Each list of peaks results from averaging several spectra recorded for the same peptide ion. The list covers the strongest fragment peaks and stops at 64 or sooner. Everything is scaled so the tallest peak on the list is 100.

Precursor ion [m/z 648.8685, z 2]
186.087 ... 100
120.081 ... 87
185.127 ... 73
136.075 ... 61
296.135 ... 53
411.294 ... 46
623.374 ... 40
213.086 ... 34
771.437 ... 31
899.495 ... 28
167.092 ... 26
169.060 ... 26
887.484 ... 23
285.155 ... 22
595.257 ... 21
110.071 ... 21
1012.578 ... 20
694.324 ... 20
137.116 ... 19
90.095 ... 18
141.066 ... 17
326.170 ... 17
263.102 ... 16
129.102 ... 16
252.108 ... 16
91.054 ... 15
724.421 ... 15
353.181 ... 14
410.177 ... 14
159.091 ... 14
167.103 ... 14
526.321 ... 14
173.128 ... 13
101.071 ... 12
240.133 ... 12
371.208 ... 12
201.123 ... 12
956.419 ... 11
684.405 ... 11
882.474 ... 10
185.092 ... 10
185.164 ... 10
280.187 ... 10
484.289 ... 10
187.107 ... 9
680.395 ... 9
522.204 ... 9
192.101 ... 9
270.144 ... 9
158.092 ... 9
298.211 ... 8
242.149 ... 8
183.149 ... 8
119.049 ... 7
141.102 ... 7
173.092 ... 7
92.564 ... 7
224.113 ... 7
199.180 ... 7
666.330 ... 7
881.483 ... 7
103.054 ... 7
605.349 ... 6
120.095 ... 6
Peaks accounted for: 185.127 y(1) +R[Label:13C(6)15N(4)]; 371.208 y(2) +W; 484.289 y(3) +L; 684.405 y(5) +SI; 771.437 y(6) +S; 899.495 y(7) +Q; 1012.578 y(8) +L; 186.087 b(2) +AN; 285.155 b(3) +V; 881.483 y(7)-H2O; 882.474 y(7)-NH3; 169.060 b(2)-NH3; 158.092 a(2); 101.071 imm(Q); 159.091 imm(W)
Top candidate: ANVLQSSILWR[Label:13C(6)15N(4)] 99%
Mods: a heavy SILAC label on R11; Calculated mass: 1295.7225 Da; Source protein: 3-isopropylmalate dehydrogenase (leuB, P30125); Residues: 196-206; Stretches of unproven order: A1-N2, S7-I8

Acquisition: Sample organism: Escherichia coli. Fragmentation was carried out by HCD.